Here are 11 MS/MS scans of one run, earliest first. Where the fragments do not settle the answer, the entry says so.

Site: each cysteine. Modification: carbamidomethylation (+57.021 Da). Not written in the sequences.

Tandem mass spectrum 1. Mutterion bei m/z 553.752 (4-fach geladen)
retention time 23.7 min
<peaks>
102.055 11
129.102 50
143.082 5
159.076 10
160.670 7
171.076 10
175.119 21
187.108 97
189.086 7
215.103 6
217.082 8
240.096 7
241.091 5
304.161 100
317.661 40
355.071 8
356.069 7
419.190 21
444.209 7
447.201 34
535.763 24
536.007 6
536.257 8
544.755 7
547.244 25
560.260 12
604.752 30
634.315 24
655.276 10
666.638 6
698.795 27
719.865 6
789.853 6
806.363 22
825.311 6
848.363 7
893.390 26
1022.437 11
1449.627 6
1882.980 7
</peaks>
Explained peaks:
  175.119 y1
  304.161 y2
  419.190 y3
  634.315 y5
  317.661 y5^2
  806.363 y7
  893.390 y8
  447.201 y8^2
  1022.437 y9
  547.244 y10^2
  604.752 y11^2
  655.276 y12^2
  698.795 y13^2
  666.638 y18^3
  215.103 b2
  560.260 b10^2
  187.108 a2
  171.076 internal ST-H2O
  189.086 internal ST
  217.082 internal DT
  102.055 imm(E)
Top candidate: DVKKDTESTDAESGDSKDER, almost certain
Share of listed intensity explained: 74%

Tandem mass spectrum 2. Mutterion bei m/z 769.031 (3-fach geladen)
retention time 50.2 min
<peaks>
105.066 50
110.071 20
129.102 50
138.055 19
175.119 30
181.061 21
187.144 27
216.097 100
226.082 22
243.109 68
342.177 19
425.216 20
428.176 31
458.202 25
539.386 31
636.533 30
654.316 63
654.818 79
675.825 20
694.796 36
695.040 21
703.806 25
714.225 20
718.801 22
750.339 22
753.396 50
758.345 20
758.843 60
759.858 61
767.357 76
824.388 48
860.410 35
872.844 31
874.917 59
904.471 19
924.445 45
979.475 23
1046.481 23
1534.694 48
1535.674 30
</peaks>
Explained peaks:
  425.216 y7^2
  1534.694 y13
  824.388 y14^2
  874.917 y15^2
  924.445 y16^2
  216.097 b2
  458.202 b4
  129.102 y1-H2O
  758.843 y13-H2O^2
  979.475 y17-H2O^2
  753.396 b7-H2O
  342.177 internal NQV
  428.176 internal PSQD
  110.071 imm(H)
Top candidate: SQNQVTIPSQDQ[Deamidated]EHGHKENK, about even; else SQNQVTIPSQ[Deamidated]DQEHGHKENK, less likely; else SQNQVTIPSQDQEHGHKEN[Deamidated]K, less likely

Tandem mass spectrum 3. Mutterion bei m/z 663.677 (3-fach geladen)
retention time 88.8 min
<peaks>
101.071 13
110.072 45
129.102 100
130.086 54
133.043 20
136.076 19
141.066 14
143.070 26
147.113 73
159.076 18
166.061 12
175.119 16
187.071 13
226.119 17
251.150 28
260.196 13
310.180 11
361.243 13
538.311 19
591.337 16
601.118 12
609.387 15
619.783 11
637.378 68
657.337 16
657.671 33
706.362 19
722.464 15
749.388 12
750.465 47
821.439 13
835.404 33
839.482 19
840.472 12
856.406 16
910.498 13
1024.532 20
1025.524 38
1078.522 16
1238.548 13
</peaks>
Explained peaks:
  147.113 y1
  260.196 y2
  361.243 y3
  591.337 y5
  706.362 y6
  835.404 y7
  1078.522 y9
  1238.548 y10
  619.783 y10^2
  538.311 b5
  637.378 b6
  750.465 b7
  910.498 b8
  1025.524 b9
  129.102 y1-H2O
  130.086 y1-NH3
  856.406 b15-NH3^2
  101.071 a1
  609.387 a6
  722.464 a7
  657.337 parent-H2O^3
  657.671 parent-NH3^3
  133.043 imm(C(cam))
Top candidate: QGRPVVICDKEDTETIK isolated at M+1, highly likely
Share of listed intensity explained: 69%

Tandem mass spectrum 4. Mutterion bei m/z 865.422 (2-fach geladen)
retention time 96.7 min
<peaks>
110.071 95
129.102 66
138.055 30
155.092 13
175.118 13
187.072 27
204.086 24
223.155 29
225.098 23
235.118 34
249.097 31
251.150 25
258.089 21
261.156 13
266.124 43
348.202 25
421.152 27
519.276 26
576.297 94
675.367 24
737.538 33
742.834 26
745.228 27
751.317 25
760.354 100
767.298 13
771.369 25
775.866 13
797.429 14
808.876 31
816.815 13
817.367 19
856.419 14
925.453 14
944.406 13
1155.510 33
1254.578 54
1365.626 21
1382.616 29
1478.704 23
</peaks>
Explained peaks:
  519.276 y5
  576.297 y6
  675.367 y7
  925.453 y9
  1155.510 y11
  1254.578 y12
  760.354 y14^2
  808.876 y15^2
  348.202 b3
  129.102 y1-H2O
  1365.626 y13-NH3
  1478.704 b14-H2O
  856.419 parent-H2O^2
  235.118 internal PH
  266.124 internal HQ
  110.071 imm(H)
Top candidate: LPHQVDDSYVGPSTSK, almost certain
Share of listed intensity explained: 57%

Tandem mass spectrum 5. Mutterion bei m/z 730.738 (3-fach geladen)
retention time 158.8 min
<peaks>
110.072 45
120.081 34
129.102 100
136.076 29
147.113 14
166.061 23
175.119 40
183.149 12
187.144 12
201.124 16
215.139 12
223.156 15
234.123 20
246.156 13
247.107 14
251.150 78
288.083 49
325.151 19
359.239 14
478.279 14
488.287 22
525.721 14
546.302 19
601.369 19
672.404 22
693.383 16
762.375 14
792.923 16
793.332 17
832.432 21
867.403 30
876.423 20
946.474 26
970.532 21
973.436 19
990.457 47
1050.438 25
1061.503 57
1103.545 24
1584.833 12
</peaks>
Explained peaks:
  175.119 y1
  546.302 y4
  762.375 y6
  876.423 y7
  990.457 y8
  1103.545 y9
  1584.833 y14
  792.923 y14^2
  970.532 y18^2
  251.150 b2
  478.279 b5
  973.436 y8-NH3
  223.156 a2
  110.072 imm(H)
Top candidate: LHGGLKPLASLLNNTDNKER, highly likely
Share of listed intensity explained: 37%

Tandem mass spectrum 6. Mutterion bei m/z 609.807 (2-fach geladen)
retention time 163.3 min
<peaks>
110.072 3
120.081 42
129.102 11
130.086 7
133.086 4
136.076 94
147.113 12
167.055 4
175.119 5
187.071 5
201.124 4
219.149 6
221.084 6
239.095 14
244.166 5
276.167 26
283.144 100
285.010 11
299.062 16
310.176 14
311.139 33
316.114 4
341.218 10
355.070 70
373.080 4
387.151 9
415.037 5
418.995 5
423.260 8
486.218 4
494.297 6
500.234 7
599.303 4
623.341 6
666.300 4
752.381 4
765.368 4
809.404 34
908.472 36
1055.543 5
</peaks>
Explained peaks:
  147.113 y1
  310.176 y2
  423.260 y3
  494.297 y4
  623.341 y5
  752.381 y6
  809.404 y7
  908.472 y8
  1055.543 y9
  311.139 b2
  129.102 y1-H2O
  130.086 y1-NH3
  283.144 a2
  187.071 internal GE
  316.114 internal GEE
  387.151 internal GEEA
  120.081 imm(F)
  136.076 imm(Y)
Top candidate: YFVGEEALYK, highly likely
Share of listed intensity explained: 66%

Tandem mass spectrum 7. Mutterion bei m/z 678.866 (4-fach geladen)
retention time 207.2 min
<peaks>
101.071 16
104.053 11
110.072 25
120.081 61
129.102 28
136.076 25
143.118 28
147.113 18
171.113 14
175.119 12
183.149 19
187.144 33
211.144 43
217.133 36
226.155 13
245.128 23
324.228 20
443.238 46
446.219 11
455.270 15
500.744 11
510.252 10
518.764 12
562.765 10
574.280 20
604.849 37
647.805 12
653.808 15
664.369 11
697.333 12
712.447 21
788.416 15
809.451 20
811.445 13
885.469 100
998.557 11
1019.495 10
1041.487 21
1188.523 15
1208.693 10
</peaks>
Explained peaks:
  175.119 y1
  788.416 y6
  885.469 y7
  443.238 y7^2
  998.557 y8
  1208.693 y10
  604.849 y10^2
  245.128 b2
  697.333 b6
  446.219 b8^2
  1019.495 b9
  510.252 b9^2
  574.280 b10^2
  217.133 a2
  183.149 internal PI-CO
  211.144 internal PI
  324.228 internal PLL
  101.071 imm(Q)
  110.072 imm(H)
  120.081 imm(F)
Top candidate: FPIDHSPPQQLPFPLLPPHHIER, highly likely
Share of listed intensity explained: 61%

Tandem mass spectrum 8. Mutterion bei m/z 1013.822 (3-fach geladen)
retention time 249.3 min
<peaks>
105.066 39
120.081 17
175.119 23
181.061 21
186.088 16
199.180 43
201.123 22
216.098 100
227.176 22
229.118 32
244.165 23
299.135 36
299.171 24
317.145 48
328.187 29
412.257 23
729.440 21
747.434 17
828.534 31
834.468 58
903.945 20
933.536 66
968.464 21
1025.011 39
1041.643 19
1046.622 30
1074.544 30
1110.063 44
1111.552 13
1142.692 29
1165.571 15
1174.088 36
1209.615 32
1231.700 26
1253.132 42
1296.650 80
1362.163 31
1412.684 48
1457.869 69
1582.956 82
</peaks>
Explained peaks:
  175.119 y1
  903.945 y14^2
  968.464 y15^2
  1025.011 y16^2
  1074.544 y17^2
  1110.063 y18^2
  1174.088 y19^2
  1209.615 y20^2
  1253.132 y21^2
  1296.650 y22^2
  1362.163 y23^2
  1412.684 y24^2
  216.098 b2
  317.145 b3
  1165.571 y19-NH3^2
  299.135 b3-H2O
  299.171 internal QAV
  412.257 internal QAVL
  120.081 imm(F)
Top candidate: SQTMSSAQAVLELEEQERELCAVFQR, highly likely
Share of listed intensity explained: 50%

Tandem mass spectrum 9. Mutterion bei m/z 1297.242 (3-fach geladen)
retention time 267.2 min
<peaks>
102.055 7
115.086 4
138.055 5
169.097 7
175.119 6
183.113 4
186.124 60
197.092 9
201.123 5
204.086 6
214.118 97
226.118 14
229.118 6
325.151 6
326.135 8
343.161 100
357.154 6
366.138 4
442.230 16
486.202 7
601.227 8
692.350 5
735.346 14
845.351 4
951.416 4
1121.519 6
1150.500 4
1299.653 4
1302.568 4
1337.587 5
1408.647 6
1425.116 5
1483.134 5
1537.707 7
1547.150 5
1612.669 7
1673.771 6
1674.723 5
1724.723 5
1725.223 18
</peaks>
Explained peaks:
  175.119 y1
  735.346 y5
  951.416 y7
  1121.519 y9
  1337.587 y11
  1408.647 y12
  1673.771 y14
  1302.568 y21^2
  1724.723 y28^2
  214.118 b2
  343.161 b3
  442.230 b4
  1674.723 b14
  197.092 b2-NH3
  325.151 b3-H2O
  326.135 b3-NH3
  186.124 a2
  201.123 internal VE-CO
  226.118 internal PQ
  229.118 internal VE
  486.202 internal PQME
  601.227 internal PQMED
  102.055 imm(E)
  1725.223 y28^2 isotope
Top candidate: NVEVPQMEDMILDCELNWHQASEGLTDYSFYR, highly likely
Share of listed intensity explained: 84%

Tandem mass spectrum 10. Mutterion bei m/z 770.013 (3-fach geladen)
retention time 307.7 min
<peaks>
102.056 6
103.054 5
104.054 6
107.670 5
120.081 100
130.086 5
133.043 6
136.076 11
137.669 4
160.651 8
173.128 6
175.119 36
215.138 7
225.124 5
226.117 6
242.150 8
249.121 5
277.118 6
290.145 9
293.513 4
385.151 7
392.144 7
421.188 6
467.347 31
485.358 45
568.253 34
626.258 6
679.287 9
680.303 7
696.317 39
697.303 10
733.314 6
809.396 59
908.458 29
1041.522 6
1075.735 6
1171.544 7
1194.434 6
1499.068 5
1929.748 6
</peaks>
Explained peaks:
  175.119 y1
  290.145 y2
  421.188 y3
  568.253 y4
  696.317 y5
  809.396 y6
  908.458 y7
  733.314 b7
  679.287 y5-NH3
  225.124 b2-H2O
  385.151 b3-H2O
  102.056 a1
  215.138 a2
  242.150 internal LQ
  249.121 internal EF-CO
  277.118 internal EF
  392.144 internal FED
  104.054 imm(M)
  120.081 imm(F)
  133.043 imm(C(cam))
Top candidate: ELCSATAEFEDFVLQFMDR, highly likely
Share of listed intensity explained: 67%

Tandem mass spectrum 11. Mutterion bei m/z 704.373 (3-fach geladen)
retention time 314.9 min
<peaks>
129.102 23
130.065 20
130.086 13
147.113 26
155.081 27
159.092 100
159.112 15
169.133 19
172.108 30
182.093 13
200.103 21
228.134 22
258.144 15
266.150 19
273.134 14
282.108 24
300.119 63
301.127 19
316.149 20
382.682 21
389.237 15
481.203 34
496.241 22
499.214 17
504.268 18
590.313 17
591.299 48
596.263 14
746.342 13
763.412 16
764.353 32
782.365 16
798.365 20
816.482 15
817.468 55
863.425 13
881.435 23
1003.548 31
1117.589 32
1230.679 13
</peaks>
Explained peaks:
  147.113 y1
  389.237 y3
  504.268 y4
  591.299 y5
  817.468 y7
  1003.548 y8
  1117.589 y9
  1230.679 y10
  200.103 b2
  499.214 b5
  596.263 b6
  782.365 b8
  881.435 b9
  129.102 y1-H2O
  130.086 y1-NH3
  258.144 y2-H2O
  182.093 b2-H2O
  481.203 b5-H2O
  764.353 b8-H2O
  863.425 b9-H2O
  172.108 a2
  228.134 internal LN
  273.134 internal NW-CO
  282.108 internal PSD-H2O
  300.119 internal PSD
  301.127 internal NW
  316.149 internal LSD
  496.241 internal PSDPV
  159.092 imm(W)
Top candidate: QAPSDPVSVLNWLLSDLQ[Deamidated]K, almost certain
Share of listed intensity explained: 79%

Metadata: The sample is from Homo sapiens. Sample details: material: ejaculated spermatozoa. Proteins were proteolysed with trypsin. Fragmentation was carried out by HCD.